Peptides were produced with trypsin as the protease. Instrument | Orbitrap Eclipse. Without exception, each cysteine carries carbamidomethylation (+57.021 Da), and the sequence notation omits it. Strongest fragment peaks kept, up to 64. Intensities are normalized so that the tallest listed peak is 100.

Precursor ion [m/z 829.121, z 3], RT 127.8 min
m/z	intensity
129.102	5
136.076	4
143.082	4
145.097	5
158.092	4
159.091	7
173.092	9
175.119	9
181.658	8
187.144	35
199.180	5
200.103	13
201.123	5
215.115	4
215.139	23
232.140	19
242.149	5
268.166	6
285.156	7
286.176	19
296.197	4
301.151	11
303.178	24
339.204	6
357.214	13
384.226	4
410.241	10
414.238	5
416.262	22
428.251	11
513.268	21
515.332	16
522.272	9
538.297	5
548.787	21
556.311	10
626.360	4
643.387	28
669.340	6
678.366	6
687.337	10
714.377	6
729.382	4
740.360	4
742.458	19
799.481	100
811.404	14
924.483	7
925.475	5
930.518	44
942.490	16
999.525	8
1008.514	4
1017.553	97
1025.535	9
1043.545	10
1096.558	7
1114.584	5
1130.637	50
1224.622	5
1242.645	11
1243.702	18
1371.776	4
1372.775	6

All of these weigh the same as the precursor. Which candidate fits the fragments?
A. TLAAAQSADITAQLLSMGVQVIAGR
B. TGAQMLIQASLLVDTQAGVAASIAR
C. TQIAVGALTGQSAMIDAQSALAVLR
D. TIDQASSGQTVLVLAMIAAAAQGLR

A: TLAAAQSADITAQLLSMGVQVIAGR.

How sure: high, 99%
Assigned peaks:
y1: 175.119
y2: 232.140
y3: 303.178
y4: 416.262
y5: 515.332
y6: 643.387
y7: 742.458
y8: 799.481
y9: 930.518
y10: 1017.553
y11: 1130.637
y13: 1371.776
b2: 215.139
b3: 286.176
b4: 357.214
b5: 428.251
b6: 556.311
b8: 714.377
b10: 942.490
b11: 1043.545
b12: 1114.584
b13: 1242.645
y1-NH3: 158.092
y2-NH3: 215.115
y6-NH3: 626.360
b3-H2O: 268.166
b4-H2O: 339.204
b5-H2O: 410.241
b6-H2O: 538.297
b9-H2O: 811.404
b10-H2O: 924.483
b10-NH3: 925.475
b11-H2O: 1025.535
b12-H2O: 1096.558
b13-H2O: 1224.622
a2: 187.144
AA internal: 143.082
TA-CO internal: 145.097
TA internal: 173.092
AQ internal: 200.103
LS internal: 201.123
QL internal: 242.149
GVQ internal: 285.156
TAQ internal: 301.151
GVQV internal: 384.226
ITAQ internal: 414.238
y13 iso1: 1372.775